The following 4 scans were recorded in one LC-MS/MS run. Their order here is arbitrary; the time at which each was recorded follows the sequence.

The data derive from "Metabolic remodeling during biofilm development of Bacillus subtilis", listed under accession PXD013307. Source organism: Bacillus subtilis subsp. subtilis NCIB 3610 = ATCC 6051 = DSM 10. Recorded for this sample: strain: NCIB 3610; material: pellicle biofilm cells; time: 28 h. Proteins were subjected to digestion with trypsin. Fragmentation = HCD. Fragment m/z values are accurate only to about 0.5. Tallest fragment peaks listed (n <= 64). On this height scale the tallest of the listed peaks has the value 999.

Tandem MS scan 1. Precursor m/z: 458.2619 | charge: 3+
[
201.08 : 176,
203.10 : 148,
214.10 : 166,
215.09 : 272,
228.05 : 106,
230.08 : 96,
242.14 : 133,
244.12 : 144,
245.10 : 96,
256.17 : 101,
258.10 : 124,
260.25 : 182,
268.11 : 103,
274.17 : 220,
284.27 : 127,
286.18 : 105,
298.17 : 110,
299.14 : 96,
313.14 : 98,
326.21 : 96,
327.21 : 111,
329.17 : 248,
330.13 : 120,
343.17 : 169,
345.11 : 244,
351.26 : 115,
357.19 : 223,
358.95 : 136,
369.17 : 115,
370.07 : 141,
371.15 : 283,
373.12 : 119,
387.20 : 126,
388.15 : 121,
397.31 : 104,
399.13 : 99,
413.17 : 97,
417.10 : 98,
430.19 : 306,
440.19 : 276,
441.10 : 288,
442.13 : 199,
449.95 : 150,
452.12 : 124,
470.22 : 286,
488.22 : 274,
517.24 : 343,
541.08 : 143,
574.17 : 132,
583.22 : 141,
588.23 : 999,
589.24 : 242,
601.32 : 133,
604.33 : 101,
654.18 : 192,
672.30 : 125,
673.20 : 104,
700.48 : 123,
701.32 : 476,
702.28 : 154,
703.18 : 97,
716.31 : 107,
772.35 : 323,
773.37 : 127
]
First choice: TLSDALALAEQLK (confidence 0.99)
Peaks accounted for: [(388.15, "y3"), (517.24, "y4"), (588.23, "y5"), (701.32, "y6"), (351.26, "y6^2+"), (772.35, "y7"), (215.09, "b2"), (417.10, "b4"), (488.22, "b5"), (601.32, "b6"), (672.30, "b7"), (242.14, "y2-H2O"), (371.15, "y3-NH3"), (399.13, "b4-H2O"), (274.17, "a3"), (589.24, "y5 iso1"), (702.28, "y6 iso1"), (773.37, "y7 iso1")]
Recorded at 51.8 min

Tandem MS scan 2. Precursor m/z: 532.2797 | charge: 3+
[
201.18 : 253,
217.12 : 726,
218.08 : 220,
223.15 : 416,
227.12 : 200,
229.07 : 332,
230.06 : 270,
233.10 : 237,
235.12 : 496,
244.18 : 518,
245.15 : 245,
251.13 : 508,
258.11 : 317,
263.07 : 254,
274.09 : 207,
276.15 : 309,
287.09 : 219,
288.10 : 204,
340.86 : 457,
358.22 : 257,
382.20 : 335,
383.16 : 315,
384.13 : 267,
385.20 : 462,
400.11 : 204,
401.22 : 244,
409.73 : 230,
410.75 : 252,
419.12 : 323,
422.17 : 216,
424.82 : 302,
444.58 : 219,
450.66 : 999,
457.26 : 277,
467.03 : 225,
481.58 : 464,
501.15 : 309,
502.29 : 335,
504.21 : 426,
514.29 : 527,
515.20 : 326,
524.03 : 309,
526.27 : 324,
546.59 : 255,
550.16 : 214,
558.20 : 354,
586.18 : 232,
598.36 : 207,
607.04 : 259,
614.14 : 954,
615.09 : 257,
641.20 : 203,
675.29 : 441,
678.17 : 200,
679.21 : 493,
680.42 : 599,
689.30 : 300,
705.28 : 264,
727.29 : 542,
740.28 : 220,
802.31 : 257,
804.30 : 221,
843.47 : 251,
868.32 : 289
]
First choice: GRADTLIYM[Oxidation]TVNPK (confidence 0.99)
Peaks accounted for: [(244.18, "y2"), (358.22, "y3"), (457.26, "y4"), (558.20, "y5"), (705.28, "y6"), (868.32, "y7"), (598.36, "y10^2+"), (400.11, "b4"), (501.15, "b5"), (251.13, "b5^2+"), (614.14, "b6"), (727.29, "b7"), (227.12, "y2-NH3"), (526.27, "parent-H2O^3+"), (615.09, "b6 iso1")]
Recorded at 32.9 min

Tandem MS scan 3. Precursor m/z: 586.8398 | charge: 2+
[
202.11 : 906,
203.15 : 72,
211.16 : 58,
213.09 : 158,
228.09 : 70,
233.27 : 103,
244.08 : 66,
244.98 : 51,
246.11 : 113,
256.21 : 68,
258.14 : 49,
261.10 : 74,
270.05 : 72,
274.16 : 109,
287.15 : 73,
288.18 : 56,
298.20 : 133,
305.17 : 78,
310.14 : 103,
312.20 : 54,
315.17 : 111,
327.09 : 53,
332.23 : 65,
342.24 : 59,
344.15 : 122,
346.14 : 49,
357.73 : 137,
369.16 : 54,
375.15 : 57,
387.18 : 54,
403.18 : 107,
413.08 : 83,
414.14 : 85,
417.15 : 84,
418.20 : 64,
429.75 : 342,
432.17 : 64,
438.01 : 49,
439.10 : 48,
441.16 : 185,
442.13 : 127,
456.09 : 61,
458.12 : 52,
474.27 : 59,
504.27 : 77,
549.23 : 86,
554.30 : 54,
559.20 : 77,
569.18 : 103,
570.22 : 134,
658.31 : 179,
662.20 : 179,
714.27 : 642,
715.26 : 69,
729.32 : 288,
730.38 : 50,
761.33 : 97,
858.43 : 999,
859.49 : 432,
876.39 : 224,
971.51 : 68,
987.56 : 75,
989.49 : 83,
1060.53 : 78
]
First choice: SNIPVLMISAK (confidence 0.99)
Peaks accounted for: [(305.17, "y3"), (549.23, "y5"), (662.20, "y6"), (761.33, "y7"), (858.43, "y8"), (429.75, "y8^2+"), (971.51, "y9"), (202.11, "b2"), (315.17, "b3"), (298.20, "b3-NH3"), (859.49, "y8 iso1")]
Recorded at 45.9 min

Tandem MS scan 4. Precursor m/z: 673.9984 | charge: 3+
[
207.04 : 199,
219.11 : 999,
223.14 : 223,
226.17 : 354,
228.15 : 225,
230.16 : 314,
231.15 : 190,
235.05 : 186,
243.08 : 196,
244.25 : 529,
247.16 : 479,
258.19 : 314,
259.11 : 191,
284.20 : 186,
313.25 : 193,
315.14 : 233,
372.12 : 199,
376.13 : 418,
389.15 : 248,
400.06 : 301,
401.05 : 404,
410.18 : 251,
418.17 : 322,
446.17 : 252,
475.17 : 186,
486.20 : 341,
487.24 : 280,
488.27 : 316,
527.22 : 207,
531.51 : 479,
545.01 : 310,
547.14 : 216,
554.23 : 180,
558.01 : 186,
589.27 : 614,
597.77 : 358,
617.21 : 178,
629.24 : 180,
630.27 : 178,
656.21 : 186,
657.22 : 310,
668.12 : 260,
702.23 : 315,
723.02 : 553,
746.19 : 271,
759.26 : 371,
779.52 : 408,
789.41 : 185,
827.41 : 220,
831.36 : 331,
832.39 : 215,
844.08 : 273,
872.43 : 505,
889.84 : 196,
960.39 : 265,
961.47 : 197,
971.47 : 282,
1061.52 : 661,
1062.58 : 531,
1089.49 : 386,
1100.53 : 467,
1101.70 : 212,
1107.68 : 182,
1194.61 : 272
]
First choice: QNGYLSYSFEELTNARK (confidence 0.99)
Peaks accounted for: [(488.27, "y4"), (589.27, "y5"), (702.23, "y6"), (831.36, "y7"), (960.39, "y8"), (1107.68, "y9"), (554.23, "y9^2+"), (1194.61, "y10"), (597.77, "y10^2+"), (723.02, "y12^2+"), (779.52, "y13^2+"), (889.84, "y15^2+"), (243.08, "b2"), (446.17, "b4-NH3"), (668.12, "parent-H2O^3+"), (832.39, "y7 iso1"), (961.47, "y8 iso1")]
Recorded at 43.7 min